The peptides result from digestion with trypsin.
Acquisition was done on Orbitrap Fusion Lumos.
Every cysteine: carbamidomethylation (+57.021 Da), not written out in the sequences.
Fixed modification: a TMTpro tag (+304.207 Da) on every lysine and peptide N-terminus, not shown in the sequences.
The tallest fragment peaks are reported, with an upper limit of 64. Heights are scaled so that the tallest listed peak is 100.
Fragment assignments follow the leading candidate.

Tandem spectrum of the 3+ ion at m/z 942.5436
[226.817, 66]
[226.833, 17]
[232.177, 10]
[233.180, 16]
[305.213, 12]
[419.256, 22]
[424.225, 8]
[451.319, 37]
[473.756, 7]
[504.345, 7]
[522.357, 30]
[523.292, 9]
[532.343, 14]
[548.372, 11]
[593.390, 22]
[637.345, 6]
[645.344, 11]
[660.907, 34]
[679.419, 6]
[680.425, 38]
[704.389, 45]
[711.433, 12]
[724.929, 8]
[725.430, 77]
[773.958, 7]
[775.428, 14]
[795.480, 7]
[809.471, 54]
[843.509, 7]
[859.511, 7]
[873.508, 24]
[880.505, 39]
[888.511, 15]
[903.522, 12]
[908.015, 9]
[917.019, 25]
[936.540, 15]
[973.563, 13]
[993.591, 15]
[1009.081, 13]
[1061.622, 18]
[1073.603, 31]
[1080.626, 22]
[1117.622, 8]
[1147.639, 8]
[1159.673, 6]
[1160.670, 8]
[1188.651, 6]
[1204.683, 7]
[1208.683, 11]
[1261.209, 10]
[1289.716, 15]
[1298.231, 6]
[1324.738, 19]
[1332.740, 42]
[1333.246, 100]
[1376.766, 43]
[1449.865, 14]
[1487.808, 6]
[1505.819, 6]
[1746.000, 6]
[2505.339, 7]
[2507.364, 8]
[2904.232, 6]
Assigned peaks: 451.319 y1, 522.357 y2, 593.390 y3, 680.425 y4, 809.471 y5, 880.505 y6, 993.591 y7, 1080.626 y8, 1208.683 y9, 1376.766 y11, 1505.819 y12, 1061.622 y15 2+, 1147.639 y17 2+, 419.256 b1, 532.343 b2, 704.389 b4, 775.428 b5, 888.511 b6, 660.907 b7 2+, 1449.865 b8, 725.430 b8 2+, 773.958 b9 2+, 1746.000 b11, 873.508 b11 2+, 917.019 b12 2+, 973.563 b13 2+, 1009.081 b14 2+, 1073.603 b15 2+, 1487.808 y12-H2O, 908.015 b12-H2O 2+, 504.345 a2, 936.540 precursor-H2O 3+, 305.213 intact tag
Peptide matches:
  NIGDALKEPAQSLAESAAK [near certain]
Molecular formula: C105[13C]21H212N26[15N]6O39; Calculated monoisotopic mass: 2824.6116 Da; Matched intensity: 62%; Backbone bonds with an ion: 17 of 18; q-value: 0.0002; Measured neutral mass: 2824.609 Da; Order not fixed by the main ion series: G3-D4